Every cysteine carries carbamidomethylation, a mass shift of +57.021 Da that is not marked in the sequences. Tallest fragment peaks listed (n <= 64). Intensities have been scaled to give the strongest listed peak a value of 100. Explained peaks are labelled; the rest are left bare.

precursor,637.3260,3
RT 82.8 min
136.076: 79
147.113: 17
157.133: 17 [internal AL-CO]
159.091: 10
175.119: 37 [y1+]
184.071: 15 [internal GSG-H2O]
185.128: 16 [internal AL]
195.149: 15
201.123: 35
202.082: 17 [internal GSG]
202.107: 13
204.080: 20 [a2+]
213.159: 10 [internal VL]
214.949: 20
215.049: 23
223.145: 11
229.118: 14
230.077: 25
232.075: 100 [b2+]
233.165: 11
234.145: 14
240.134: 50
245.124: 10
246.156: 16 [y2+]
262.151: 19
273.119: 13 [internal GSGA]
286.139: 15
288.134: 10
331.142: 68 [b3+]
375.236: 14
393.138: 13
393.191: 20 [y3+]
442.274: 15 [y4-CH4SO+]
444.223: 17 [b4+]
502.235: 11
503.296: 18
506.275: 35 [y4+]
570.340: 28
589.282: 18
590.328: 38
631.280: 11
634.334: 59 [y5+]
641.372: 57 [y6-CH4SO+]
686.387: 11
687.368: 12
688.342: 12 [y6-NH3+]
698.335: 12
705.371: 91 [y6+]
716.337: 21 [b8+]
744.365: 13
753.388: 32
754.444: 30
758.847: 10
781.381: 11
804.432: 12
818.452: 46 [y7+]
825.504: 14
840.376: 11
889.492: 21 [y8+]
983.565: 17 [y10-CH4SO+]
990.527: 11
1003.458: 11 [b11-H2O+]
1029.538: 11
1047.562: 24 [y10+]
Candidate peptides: {"ACVLGSGAFGTALAQLM(+15.99)AR": "99%"}
PTMs: oxidation on M17
Elemental formula: C81H136N24O25S2
Error: +0.6 ppm
Intensity explained: 51%
Cleavages seen: 13 of 18
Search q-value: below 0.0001
Source protein: Glycerol-3-phosphate dehydrogenase [NAD(+)] (GPD, D7FY39)
Position in protein: 11-29
Species: Ectocarpus siliculosus
Precursor neutral mass: 1908.956 Da
Order not fixed by the main ion series: A1-C2, G5-A8, G10-T11

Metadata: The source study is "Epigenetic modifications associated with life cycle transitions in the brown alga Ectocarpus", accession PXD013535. Material from Ectocarpus siliculosus was analysed. Recorded for this sample: strain: Ec32; material: histones from isolated nuclei; extract: acid-extracted histones, SDS-PAGE gel band, protease digest. The digestion used trypsin. Fragment spectra were generated by HCD and measured on Q Exactive HF-X.